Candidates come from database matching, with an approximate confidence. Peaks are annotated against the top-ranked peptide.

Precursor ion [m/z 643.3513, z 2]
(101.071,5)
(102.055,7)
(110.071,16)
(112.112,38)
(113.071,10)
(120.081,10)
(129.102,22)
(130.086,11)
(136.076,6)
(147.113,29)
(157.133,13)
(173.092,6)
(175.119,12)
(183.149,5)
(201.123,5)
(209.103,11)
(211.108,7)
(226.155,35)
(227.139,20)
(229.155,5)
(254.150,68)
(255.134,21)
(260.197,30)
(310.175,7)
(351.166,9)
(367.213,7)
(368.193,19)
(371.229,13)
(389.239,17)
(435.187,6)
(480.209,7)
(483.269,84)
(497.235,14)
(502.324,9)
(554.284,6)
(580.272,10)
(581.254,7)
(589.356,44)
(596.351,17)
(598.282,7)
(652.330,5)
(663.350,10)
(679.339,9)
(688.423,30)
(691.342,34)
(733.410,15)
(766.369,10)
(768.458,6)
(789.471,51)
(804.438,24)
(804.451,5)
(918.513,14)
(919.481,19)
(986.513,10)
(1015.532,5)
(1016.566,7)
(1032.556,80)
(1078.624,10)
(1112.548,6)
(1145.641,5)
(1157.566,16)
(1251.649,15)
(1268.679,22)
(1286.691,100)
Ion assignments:
ion	m/z
y1	147.113
y2	260.197
y3	389.239
y4	502.324
y5	589.356
y6	688.423
y7	789.471
y8	918.513
y9	1032.556
b2	254.150
b3	368.193
b4	497.235
b5	598.282
y1-H2O	129.102
y1-NH3	130.086
y3-H2O	371.229
y9-NH3	1015.532
b3-NH3	351.166
b4-NH3	480.209
b5-H2O	580.272
b5-NH3	581.254
b6-H2O	679.339
b7-H2O	766.369
a1	112.112
a2	226.155
int(TV)	201.123
imm E	102.055
Candidate peptides:
#1 (+26)-LNNETVSIELK, probability 75%
Neutral mass: 1284.688 Da

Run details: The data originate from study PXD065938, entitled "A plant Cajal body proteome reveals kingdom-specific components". Origin (species): Nicotiana benthamiana. The sample: material: leaf nuclear fractions and isolated Cajal bodies; extract: fluorescence-activated sorted nuclei and particles, crosslink reversed; method: label-free, Orbitrap Exploris 480, top20 HCD; pooled peak list. Digestion protease: trypsin. Peaks come from MaxQuant's processed lists, in which most multiply charged fragments are given as 1+.